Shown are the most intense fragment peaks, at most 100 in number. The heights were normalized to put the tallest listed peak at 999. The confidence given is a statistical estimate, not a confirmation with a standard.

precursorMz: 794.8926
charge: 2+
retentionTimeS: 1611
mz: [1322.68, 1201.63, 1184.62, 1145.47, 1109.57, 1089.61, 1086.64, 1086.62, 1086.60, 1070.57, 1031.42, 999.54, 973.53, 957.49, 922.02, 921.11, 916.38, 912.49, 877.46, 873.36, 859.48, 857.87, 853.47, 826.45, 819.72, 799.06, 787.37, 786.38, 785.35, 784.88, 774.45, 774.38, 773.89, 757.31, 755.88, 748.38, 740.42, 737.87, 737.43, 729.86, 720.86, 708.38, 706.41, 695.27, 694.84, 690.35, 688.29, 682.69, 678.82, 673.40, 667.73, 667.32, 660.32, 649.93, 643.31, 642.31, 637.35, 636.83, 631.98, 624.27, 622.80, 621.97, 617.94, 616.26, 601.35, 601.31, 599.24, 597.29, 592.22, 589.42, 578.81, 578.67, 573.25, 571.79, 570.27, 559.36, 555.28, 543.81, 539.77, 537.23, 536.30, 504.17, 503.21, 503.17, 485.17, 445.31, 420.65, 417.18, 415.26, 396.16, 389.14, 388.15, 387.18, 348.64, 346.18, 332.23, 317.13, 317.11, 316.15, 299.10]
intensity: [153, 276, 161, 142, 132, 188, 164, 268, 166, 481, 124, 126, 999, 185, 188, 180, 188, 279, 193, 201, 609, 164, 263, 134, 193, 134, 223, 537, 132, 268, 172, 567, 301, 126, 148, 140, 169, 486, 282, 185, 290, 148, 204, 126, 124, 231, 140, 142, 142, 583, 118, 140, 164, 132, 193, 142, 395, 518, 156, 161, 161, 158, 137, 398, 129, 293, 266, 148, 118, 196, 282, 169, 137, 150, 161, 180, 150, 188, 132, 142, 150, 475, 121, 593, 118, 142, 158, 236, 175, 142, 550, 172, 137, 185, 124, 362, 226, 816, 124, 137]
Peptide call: (carb)-ASDADLNWNNLKGK 85%; or other 15%
Molecular formula: C67H105N21O24 | Theoretical neutral mass: 1587.7641 Da | Precursor error: +4.1 ppm | Explained intensity: 33% | Bond coverage: 10 of 13 | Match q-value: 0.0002 | Neutral mass: 1587.771 Da | Order not fixed by the main ion series: S2-D3, K12-K14
Marked peaks: b3-H2O 299.10, b3 317.11, y3 332.23, b4 388.15, y4 445.31, b5-H2O 485.17, b5 503.17, y9^2+ 543.81, y5 559.36, b6 616.26, y11^2+ 636.83, y6 673.40, y13^2+ 737.87, precursor-NH3^2+ 786.38, y7 859.48, b8 916.38, y8 973.53, y9 1086.60, y10-NH3 1184.62, y10 1201.63

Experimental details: Taxon: Ovis aries. The digest was prepared with trypsin. These spectra were measured on timsTOF Pro.